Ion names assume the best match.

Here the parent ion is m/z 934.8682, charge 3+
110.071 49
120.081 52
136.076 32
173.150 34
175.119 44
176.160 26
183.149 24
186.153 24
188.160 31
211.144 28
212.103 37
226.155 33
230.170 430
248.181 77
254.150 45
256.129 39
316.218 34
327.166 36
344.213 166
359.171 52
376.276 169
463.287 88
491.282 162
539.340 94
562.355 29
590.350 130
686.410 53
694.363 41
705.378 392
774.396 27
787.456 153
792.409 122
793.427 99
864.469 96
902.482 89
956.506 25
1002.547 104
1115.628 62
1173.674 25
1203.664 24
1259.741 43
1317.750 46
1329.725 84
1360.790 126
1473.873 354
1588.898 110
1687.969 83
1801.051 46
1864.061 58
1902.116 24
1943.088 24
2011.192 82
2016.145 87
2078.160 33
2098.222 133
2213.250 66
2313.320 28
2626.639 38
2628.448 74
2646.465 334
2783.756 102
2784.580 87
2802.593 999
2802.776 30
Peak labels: 376.276 = y1, 539.340 = y2, 686.410 = y3, 787.456 = y4, 902.482 = y5, 1259.741 = y6, 1360.790 = y7, 1473.873 = y8, 1588.898 = y9, 1687.969 = y10, 1801.051 = y11, 2011.192 = y13, 2098.222 = y14, 2213.250 = y15, 344.213 = b1, 491.282 = b2, 590.350 = b3, 705.378 = b4, 792.409 = b5, 1002.547 = b7, 1115.628 = b8, 1329.725 = b10, 2016.145 = b14, 774.396 = b5-H2O, 316.218 = a1, 463.287 = a2, 562.355 = a3, 2802.593 = precursor, 183.149 = internal PI-CO, 211.144 = internal PI, 120.081 = immonium F, 136.076 = immonium Y, 230.170 = whole tag
Proposed peptide: [+229.1629]-NFVDSPIIVDITK[+229.1629]DTFYK[+229.1629] (0.99)
Mods: a TMT 6/10/11-plex tag on the N-terminus, a TMT 6/10/11-plex tag on K13 and a TMT 6/10/11-plex tag on K18; Precursor mass error: +0.1 ppm; Bonds covered: 16 of 17; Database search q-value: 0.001; From protein: Lysosomal acid glucosylceramidase (GBA1, P04062); Location: 435-452; Measured neutral mass: 2801.583 Da; Residues whose order the peaks leave open: P6-I7

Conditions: Taxonomy: Homo sapiens. The sample: material: esophageal biopsy; multiplexed: Barrett's esophagus, paired adjacent normal and non-Barrett's control biopsies. Proteins were proteolysed with trypsin. The instrument used was Q Exactive HF-X. Where isotope peaks gave a fragment's charge, it was converted to its singly charged m/z.